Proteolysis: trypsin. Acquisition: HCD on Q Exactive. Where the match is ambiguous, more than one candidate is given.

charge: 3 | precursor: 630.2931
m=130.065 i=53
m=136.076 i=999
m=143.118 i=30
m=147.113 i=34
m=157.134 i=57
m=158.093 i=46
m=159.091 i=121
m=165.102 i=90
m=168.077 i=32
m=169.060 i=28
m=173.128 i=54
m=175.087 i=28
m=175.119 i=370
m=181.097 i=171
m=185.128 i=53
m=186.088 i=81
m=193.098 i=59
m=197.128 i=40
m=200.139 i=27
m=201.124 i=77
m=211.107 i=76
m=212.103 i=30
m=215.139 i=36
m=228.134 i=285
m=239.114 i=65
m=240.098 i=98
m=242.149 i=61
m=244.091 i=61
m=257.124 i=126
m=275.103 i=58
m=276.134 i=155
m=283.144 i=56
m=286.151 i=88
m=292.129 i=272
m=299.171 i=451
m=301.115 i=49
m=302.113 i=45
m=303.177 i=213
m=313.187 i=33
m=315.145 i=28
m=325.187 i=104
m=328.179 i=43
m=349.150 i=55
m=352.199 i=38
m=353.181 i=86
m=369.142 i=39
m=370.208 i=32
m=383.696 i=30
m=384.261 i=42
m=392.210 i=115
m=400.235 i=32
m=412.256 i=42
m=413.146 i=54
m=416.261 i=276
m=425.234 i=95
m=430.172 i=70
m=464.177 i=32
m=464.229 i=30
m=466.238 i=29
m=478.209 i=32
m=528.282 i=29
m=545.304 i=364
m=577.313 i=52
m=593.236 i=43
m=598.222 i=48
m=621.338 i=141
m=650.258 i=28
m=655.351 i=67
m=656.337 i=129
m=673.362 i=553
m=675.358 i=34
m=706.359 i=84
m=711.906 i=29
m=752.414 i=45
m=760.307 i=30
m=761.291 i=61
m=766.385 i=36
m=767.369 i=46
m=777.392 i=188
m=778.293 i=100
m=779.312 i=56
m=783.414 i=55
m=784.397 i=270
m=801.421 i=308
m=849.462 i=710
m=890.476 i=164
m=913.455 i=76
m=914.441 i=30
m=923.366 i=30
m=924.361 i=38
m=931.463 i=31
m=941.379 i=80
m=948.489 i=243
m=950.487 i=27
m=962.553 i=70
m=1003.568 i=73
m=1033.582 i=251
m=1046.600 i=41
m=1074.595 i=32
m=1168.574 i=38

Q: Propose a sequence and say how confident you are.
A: YQWDQGYFQQEIQR (prob. 99%)

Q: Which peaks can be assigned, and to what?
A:
136.076 imm. Y
158.093 y1-NH3
159.091 imm. W
175.119 y1
186.088 QG internal
242.149 IQ internal
244.091 DQ internal
257.124 QQ internal
275.103 b2-NH3
276.134 FQ internal
286.151 y2-NH3
292.129 b2
301.115 DQG internal
302.113 WD internal
303.177 y2
315.145 QW internal
328.179 y5-H2O^2
349.150 QGY internal
392.210 y6-H2O^2
416.261 y3
430.172 QWD internal
464.177 DQGY internal
466.238 y7-NH3^2
478.209 b3
528.282 y4-NH3
545.304 y4
593.236 b4
655.351 y5-H2O
656.337 y5-NH3
673.362 y5
760.307 b6-H2O
761.291 b6-NH3
783.414 y6-H2O
784.397 y6-NH3
801.421 y6
923.366 b7-H2O
931.463 y7-NH3
941.379 b7
948.489 y7
1168.574 y9

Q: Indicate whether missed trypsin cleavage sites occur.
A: Count: 0.

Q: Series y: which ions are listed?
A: y1, y2, y3, y4, y5, y6, y7 and y9.

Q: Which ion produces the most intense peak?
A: m/z: 136.076 | Ion: imm. Y | Description: the immonium ion of tyrosine